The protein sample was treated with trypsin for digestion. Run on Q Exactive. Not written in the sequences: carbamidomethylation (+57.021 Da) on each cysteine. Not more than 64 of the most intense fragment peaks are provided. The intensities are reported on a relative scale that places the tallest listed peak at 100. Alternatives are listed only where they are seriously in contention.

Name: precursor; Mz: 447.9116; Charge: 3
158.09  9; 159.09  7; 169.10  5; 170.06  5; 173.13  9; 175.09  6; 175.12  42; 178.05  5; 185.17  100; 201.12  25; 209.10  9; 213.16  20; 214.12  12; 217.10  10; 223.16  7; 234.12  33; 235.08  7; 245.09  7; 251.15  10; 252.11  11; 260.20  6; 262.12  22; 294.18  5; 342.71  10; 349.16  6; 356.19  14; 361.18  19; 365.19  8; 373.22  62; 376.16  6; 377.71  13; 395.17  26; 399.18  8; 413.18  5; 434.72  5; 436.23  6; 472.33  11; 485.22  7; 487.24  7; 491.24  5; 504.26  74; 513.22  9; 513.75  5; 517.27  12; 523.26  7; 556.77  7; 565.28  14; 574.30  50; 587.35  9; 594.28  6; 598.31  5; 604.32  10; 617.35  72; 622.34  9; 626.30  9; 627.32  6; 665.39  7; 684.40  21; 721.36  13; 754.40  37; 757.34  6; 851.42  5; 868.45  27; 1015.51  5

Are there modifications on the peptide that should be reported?
No, nothing to report.

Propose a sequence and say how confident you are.
LVNFNHLMPTR
Conf.: 99%

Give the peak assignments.
y1 175.12; y3 373.22; y4 504.26; y5 617.35; y6 754.40; y6^2 377.71; y7 868.45; y7^2 434.72; y8 1015.51; y9^2 565.28; b2 213.16; y1-NH3 158.09; y3-NH3 356.19; y4-NH3 487.24; y7-NH3 851.42; y9-NH3^2 556.77; a2 185.17; int. VN 214.12; int. HL-CO 223.16; int. NF-CO 234.12; int. HL 251.15; int. NH 252.11; int. NF 262.12; int. NHL 365.19; int. NFN 376.16; int. FNH 399.18